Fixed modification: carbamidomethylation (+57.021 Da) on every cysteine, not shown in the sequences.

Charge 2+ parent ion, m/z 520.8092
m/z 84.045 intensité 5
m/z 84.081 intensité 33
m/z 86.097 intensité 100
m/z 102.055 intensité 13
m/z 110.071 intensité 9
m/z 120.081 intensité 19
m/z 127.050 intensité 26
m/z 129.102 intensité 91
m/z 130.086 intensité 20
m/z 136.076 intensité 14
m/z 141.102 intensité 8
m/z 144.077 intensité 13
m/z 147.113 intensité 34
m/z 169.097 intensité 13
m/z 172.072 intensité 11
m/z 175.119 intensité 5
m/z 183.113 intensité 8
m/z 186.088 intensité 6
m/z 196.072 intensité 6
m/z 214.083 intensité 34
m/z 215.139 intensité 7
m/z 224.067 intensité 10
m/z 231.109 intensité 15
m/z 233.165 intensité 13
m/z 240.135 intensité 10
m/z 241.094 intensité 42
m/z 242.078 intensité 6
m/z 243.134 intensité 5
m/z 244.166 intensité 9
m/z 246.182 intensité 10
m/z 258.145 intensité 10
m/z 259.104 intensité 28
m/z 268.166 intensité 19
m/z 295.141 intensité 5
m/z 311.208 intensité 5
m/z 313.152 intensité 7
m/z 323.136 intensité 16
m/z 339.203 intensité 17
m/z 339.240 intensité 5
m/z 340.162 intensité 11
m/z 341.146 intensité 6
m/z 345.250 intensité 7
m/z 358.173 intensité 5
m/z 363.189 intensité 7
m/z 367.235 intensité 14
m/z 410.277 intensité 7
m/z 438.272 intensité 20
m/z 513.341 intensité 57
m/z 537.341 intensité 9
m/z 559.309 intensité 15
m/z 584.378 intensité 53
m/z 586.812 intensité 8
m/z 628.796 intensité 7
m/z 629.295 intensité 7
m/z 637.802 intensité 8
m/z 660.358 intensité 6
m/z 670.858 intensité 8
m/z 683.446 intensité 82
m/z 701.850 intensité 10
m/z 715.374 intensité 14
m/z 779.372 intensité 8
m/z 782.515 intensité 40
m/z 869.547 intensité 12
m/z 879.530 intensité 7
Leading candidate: [Acetyl]-EKLDRIPK [99%]
PTMs: acetylation on the N-terminus
Chemical formula: C46H81N13O14
Theoretical neutral mass: 1039.6026 Da
Precursor error: +1.2 ppm
Explained intensity: 33%
Cleavages seen: 4 of 7
Observed mass: 1039.604 Da
Stretches of unproven order: K2-D4, R5-I6
Fragment ions:
84.045: Imm-E-H2O
84.081: Imm-K-NH3
86.097: Imm-L/I
102.055: Imm-E
129.102: y1-H2O
130.086: y1-NH3
147.113: y1
244.166: y2
339.240: y3-H2O
513.341: y4
869.547: y7

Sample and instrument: Sample species: Borreliella burgdorferi. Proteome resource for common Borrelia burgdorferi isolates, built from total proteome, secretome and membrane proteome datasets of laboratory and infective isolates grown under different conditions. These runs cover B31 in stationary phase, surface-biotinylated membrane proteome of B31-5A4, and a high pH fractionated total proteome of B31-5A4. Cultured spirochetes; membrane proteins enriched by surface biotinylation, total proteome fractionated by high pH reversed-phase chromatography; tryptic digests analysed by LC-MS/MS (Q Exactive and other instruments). Experimental condition: run type: fraction series; strain: B31-5A4; extract: total proteome, high pH reversed-phase fractionation; fraction: fraction 2.